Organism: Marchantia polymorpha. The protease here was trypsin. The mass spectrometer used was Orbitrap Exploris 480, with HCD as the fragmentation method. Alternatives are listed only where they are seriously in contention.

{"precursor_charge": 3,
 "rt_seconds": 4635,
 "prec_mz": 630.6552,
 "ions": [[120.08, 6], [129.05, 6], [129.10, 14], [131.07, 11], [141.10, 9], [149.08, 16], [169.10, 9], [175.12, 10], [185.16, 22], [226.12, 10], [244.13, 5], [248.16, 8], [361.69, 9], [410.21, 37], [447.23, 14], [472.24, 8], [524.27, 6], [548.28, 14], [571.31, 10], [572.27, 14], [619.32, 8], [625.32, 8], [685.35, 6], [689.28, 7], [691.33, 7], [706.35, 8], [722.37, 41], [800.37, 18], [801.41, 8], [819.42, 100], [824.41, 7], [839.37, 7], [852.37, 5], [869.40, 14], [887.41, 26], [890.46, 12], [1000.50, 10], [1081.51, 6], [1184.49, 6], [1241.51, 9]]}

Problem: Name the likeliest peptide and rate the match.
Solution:
* DKIDVNDSLAPPTFETK, 0.99

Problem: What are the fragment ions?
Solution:
120.08: imm. F
129.10: y1-H2O
141.10: AP-CO internal
169.10: AP internal
226.12: b2-H2O
244.13: b2
248.16: y2
361.69: y6 2+
410.21: y7 2+
472.24: b4
524.27: y4
571.31: b5
572.27: PPTFE internal
625.32: y5
685.35: b6
722.37: y6
800.37: b7
801.41: y7-H2O
819.42: y7
869.40: b8-H2O
887.41: b8
890.46: y8
1000.50: b9
Probable co-eluting peptide: VLGQLHGGPSSC[+45.9877]SATGTNR (3+), giving y1 175.12, y4 447.23, y5 548.28, y6 619.32, y7 706.35